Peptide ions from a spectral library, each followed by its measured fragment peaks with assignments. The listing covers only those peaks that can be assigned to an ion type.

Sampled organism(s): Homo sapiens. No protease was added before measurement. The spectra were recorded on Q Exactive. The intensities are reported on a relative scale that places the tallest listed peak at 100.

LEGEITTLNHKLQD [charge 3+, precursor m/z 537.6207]
x=187.071 y=18 internal-EG
x=215.139 y=90 a2
x=243.134 y=35 b2
x=244.093 y=12 y2-H2O
x=245.077 y=10 y2-NH3
x=262.103 y=15 y2
x=300.155 y=15 b3
x=316.114 y=18 internal-EGE
x=401.203 y=10 internal-GEIT
x=503.282 y=19 y4
x=640.342 y=22 y5
x=754.386 y=47 y6
x=867.466 y=23 y7
x=951.491 y=9 y8-NH3
x=968.518 y=48 y8
x=1052.539 y=12 y9-NH3
x=1069.565 y=100 y9
x=1165.621 y=10 y10-NH3
x=1182.645 y=39 y10
x=1218.647 y=10 b11-H2O
x=1351.691 y=18 y12-NH3
x=1368.712 y=83 y12
x=1479.743 y=40 y13-H2O
x=1497.760 y=30 y13
Chance of being right: 99%

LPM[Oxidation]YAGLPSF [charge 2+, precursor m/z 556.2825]
x=136.076 y=56 Y immonium
x=166.086 y=61 y1
x=211.144 y=11 b2
x=242.150 y=14 internal-AGL
x=253.119 y=30 y2
x=332.161 y=15 y3-H2O
x=350.171 y=84 y3
x=408.156 y=27 internal-PM[Oxidation]Y
x=479.196 y=24 internal-PM[Oxidation]YA
x=585.306 y=32 b6-CH4SO
x=621.306 y=58 a6
x=649.301 y=100 b6
x=698.385 y=31 b7-CH4SO
x=734.390 y=90 a7
x=762.384 y=83 b7
Chance of being right: 99%